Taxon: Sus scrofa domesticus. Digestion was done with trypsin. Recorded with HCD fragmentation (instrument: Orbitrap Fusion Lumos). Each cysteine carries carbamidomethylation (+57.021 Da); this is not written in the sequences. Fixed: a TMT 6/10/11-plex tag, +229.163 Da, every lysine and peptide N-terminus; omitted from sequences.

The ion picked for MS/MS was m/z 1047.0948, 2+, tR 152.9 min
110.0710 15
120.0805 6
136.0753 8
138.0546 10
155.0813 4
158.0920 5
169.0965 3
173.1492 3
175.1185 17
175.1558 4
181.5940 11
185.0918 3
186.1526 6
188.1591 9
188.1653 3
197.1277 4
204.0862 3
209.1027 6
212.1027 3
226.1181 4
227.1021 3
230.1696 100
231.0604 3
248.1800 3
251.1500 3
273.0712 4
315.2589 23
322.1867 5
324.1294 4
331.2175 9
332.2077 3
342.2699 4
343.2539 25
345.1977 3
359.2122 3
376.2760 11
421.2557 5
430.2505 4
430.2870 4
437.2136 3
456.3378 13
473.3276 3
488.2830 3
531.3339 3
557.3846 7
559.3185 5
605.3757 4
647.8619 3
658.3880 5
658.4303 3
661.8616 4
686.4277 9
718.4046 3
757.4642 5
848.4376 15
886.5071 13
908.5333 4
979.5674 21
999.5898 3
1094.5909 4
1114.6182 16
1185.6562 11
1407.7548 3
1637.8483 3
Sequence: ILTEAEIDAHLVALAER (confident, 99%)
Modified residues: only the fixed ones | Calculated mass: 2092.1731 Da | Precursor mass error: +0.9 ppm | Backbone bonds with an ion: 14 of 16 | Observed mass: 2092.175 Da | Order not fixed by the main ion series: L14-E16
Fragment annotation: 175.1185 y1, 488.2830 y4, 559.3185 y5, 658.3880 y6, 908.5333 y8, 979.5674 y9, 1094.5909 y10, 1407.7548 y13, 1637.8483 y15, 343.2539 b1, 456.3378 b2, 557.3846 b3, 686.4277 b4, 757.4642 b5, 886.5071 b6, 999.5898 b7, 1114.6182 b8, 1185.6562 b9, 661.8616 b10^2+, 718.4046 b11^2+, 158.0920 y1-NH3, 315.2589 a1, 658.4303 a4, 209.1027 int AH, 251.1500 int HL, 322.1867 int AHL, 324.1294 int DAH, 421.2557 int AHLV, 437.2136 int IDAH, 110.0710 immonium H, 230.1696 tag ion